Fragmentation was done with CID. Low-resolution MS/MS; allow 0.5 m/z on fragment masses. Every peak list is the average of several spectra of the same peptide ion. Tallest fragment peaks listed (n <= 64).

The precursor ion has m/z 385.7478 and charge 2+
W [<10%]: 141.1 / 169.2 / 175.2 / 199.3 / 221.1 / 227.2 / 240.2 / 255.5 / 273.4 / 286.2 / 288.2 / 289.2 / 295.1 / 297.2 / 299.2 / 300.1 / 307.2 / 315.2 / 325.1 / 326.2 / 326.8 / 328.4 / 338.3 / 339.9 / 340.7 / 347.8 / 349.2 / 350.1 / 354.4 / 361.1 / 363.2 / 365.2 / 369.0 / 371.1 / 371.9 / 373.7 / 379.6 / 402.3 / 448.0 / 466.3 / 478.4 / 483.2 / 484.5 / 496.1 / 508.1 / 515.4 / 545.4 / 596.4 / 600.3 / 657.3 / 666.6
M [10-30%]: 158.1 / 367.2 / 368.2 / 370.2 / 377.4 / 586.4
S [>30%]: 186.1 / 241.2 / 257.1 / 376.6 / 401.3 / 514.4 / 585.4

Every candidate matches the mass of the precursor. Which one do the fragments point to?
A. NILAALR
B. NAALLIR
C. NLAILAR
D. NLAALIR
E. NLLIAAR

The answer is B.

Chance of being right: 99%
Interpreted peaks:
m/z 175.2: y(1)
m/z 288.2: y(2)
m/z 401.3: y(3)
m/z 514.4: y(4)
m/z 585.4: y(5)
m/z 186.1: b(2)
m/z 257.1: b(3)
m/z 370.2: b(4)
m/z 596.4: b(6)
m/z 240.2: b(3)-17
m/z 466.3: b(5)-17
m/z 158.1: a(2) or y(1)-17
m/z 376.6: precursor-18^2
m/z 371.1: b(4) iso1
m/z 402.3: y(3) iso1
m/z 515.4: y(4) iso1
m/z 586.4: y(5) iso1